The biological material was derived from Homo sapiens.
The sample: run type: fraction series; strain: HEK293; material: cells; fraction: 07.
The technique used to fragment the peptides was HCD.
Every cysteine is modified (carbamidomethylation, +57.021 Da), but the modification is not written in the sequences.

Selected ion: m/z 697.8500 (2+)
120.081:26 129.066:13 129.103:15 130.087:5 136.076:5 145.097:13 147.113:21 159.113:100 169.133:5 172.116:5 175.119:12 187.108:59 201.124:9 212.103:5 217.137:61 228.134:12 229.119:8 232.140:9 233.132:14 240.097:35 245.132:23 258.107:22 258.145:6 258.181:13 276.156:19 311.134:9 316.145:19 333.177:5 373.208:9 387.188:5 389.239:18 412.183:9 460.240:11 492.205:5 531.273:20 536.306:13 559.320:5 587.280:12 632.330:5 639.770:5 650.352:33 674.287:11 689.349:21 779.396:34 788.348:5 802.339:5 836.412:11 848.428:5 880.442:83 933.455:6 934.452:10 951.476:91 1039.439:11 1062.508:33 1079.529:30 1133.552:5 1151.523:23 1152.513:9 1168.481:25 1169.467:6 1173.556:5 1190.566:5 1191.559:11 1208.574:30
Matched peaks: 120.081 = immonium F, 129.103 = y_1-H2O, 130.087 = y_1-NH3, 147.113 = y_1, 159.113 = a_2, 187.108 = b_2, 201.124 = int(VE-CO), 229.119 = int(VE), 240.097 = int(EQ-H2O), 258.107 = int(EQ), 258.145 = y_2-H2O, 276.156 = y_2, 316.145 = b_3, 389.239 = y_3, 492.205 = int(TQ(+0.98)NF), 531.273 = y_9-H2O++, 536.306 = y_4, 632.330 = y_5-H2O, 650.352 = y_5, 779.396 = y_6, 880.442 = y_7, 933.455 = y_8-H2O, 934.452 = y_8-NH3, 951.476 = y_8, 1062.508 = y_9-NH3, 1079.529 = y_9, 1190.566 = y_10-H2O, 1191.559 = y_10-NH3, 1208.574 = y_10
Candidates:
1) SVEQATQ(+0.98)NFLEK [high]
PTMs: deamidation on Q7
Chemical formula: C60H95N15O23
Calculated monoisotopic mass: 1393.6725 Da
Mass error: +9.3 ppm
Explained intensity: 66%
Protein: Catenin alpha-2 (CTNNA2, P26232)
Protein positions: 63-74
Taxon: Homo sapiens
Measured neutral mass: 1393.685 Da